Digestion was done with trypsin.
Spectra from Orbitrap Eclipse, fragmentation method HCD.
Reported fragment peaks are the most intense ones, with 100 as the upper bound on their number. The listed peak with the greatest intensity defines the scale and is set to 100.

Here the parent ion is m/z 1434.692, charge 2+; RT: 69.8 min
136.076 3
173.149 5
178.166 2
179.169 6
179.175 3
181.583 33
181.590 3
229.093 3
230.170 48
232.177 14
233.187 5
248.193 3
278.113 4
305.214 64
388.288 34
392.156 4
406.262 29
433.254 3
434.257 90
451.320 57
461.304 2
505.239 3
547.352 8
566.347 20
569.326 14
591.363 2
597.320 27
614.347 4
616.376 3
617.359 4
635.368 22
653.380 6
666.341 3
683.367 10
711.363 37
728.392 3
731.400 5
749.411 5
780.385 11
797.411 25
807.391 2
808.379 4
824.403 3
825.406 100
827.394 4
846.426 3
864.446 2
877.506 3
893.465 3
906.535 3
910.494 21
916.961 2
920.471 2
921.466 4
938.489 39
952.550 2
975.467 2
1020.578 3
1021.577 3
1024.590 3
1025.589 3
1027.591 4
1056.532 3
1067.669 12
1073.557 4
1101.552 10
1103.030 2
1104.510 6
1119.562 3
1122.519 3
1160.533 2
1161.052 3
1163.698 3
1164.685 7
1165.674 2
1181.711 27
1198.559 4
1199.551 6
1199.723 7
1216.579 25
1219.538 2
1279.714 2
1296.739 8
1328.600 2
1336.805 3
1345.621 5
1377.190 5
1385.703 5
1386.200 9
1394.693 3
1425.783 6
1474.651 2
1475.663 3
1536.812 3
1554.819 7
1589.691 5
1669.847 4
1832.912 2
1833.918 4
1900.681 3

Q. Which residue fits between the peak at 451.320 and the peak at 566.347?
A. Difference 115.027, in line with aspartate (D) (residue mass 115.027).

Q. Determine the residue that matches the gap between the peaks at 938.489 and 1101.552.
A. The step is 163.063; tyrosine (Y) has residue mass 163.063 and matches it.

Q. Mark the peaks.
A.
451.320 y1+ +K(tmtpro)
566.347 y2+ +D
434.257 b1+ +(tmtpro)-E
597.320 b2+ +Y
711.363 b3+ +N
825.406 b4+ +N
938.489 b5+ +I
1101.552 b6+ +Y
1216.579 b7+ +D
1345.621 b8+ +E
1589.691 b10+ +ED
635.368 y3-H3PO4+
1067.669 y4-H3PO4+
1181.711 y5-H3PO4+
1296.739 y6-H3PO4+
1425.783 y7-H3PO4+
1554.819 y8-H3PO4+
1669.847 y9-H3PO4+
1832.912 y10-H3PO4+
916.961 y10-H3PO4++
807.391 b4-H2O+
808.379 b4-NH3+
920.471 b5-H2O+
921.466 b5-NH3+
1198.559 b7-H2O+
1199.551 b7-NH3+
1328.600 b8-NH3+
1103.030 b13-H3PO4++
406.262 a1+
569.326 a2+
683.367 a3+
797.411 a4+
910.494 a5+
1073.557 a6+
1385.703 precursor-H3PO4++
229.093 internal NN
278.113 internal YN
392.156 internal YNN
505.239 internal YNNI
547.352 internal NK(tmtpro)
136.076 Imm-Y
305.214 intact tag
1386.200 precursor-H3PO4++ iso1
1833.918 y10-H3PO4+ iso1

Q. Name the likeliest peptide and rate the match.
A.
1) (tmtpro)-EYNNIYDEEDNK(tmtpro)S(ph)DK(tmtpro)	very high